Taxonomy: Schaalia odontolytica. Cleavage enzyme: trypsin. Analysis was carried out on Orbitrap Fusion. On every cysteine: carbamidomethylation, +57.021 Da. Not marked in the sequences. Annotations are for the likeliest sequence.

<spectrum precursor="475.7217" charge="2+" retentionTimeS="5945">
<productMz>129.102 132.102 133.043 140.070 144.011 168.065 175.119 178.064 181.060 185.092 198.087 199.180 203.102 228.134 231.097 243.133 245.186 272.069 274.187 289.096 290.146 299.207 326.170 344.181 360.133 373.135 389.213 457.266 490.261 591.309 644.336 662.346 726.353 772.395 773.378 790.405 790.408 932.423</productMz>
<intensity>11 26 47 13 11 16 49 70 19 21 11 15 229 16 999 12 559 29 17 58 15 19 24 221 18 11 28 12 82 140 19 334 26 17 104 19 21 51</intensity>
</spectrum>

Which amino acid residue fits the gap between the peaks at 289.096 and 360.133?
The gap equals 71.037 and corresponds to alanine (A), which has a residue mass of 71.037.

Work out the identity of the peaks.
133.043 [a1], 175.119 [y1], 272.069 [b2-NH3], 289.096 [b2], 290.146 [y2], 360.133 [b3], 389.213 [y3], 490.261 [y4], 591.309 [y5], 644.336 [y6-H2O], 662.346 [y6], 772.395 [y7-H2O], 773.378 [y7-NH3], 790.405 [y7]

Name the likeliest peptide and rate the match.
{"CQATTVDR": 0.99}

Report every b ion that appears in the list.
b2 and b3.

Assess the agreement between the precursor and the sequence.
The theoretical m/z is 475.7216, which gives an error of +0.1 ppm.